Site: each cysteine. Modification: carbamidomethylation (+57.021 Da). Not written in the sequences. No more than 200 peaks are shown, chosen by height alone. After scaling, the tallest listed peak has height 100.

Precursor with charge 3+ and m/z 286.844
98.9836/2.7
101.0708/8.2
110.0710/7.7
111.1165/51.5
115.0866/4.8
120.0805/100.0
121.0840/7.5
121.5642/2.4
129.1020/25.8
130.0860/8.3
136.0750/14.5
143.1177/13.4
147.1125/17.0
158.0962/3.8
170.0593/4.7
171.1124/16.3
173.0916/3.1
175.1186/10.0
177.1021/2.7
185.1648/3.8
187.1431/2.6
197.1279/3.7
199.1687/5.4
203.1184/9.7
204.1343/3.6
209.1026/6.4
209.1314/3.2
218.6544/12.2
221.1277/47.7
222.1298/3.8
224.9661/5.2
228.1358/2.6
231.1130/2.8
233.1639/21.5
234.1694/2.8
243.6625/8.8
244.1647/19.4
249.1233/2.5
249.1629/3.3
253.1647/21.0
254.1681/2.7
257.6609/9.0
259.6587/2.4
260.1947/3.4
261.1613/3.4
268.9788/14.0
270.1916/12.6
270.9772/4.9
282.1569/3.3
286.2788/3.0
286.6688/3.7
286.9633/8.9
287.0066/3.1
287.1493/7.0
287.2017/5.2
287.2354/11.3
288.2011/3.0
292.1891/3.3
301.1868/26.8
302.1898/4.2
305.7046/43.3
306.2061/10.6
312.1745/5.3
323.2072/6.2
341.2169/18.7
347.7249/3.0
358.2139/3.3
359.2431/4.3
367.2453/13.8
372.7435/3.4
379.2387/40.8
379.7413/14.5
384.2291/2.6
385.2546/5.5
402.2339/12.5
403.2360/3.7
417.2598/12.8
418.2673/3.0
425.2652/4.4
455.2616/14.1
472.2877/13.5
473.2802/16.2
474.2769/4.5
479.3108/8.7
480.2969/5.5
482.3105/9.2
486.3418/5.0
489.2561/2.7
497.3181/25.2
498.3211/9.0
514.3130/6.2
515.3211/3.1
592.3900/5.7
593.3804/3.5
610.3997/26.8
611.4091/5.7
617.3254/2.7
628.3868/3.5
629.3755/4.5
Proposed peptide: TFLRPPK (prob. 99%)
PTMs: none; Elemental formula: C41H67N11O9; Calculated mass: 857.5123 Da; Explained intensity: 54%; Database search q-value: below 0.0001; Source protein: DnaJ homolog subfamily C member 8 (Dnajc8, G3H1Z4); Protein positions: 240-246; Species: Cricetulus griseus
Fragment assignments: [(120.0805, "imm F"), (121.0840, "imm F isotope"), (129.1020, "y1-H2O+"), (130.0860, "y1-NH3+"), (147.1125, "y1+"), (171.1124, "y3++"), (221.1277, "a2+"), (222.1298, "a2+ isotope"), (231.1130, "b2-H2O+"), (233.1639, "internal FL-CO"), (234.1694, "internal FL-CO isotope"), (244.1647, "y2+"), (249.1233, "b2+"), (249.1629, "y4++"), (259.6587, "b4++"), (261.1613, "internal FL"), (270.1916, "internal LR"), (305.7046, "y5++"), (306.2061, "y5++ isotope"), (323.2072, "y3-H2O+"), (341.2169, "y3+"), (367.2453, "internal LRP"), (379.2387, "y6++"), (379.7413, "y6++ isotope"), (417.2598, "internal FLR"), (418.2673, "internal FLR isotope"), (479.3108, "y4-H2O+"), (480.2969, "y4-NH3+"), (497.3181, "y4+"), (498.3211, "y4+ isotope"), (514.3130, "internal FLRP"), (515.3211, "internal FLRP isotope"), (593.3804, "y5-NH3+"), (610.3997, "y5+")]

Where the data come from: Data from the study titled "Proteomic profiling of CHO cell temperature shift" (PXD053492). Origin (species): Cricetulus griseus. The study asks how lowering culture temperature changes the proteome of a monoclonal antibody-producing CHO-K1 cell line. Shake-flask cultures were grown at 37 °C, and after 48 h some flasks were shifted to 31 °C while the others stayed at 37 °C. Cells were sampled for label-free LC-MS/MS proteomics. Conditions of this sample: strain: CHO-K1 (monoclonal antibody producing); material: cells; medium: SFM-II; treatment: temperature shift to 31 °C. Peptides were generated by digestion with trypsin. Data were collected with HCD fragmentation on Orbitrap Eclipse.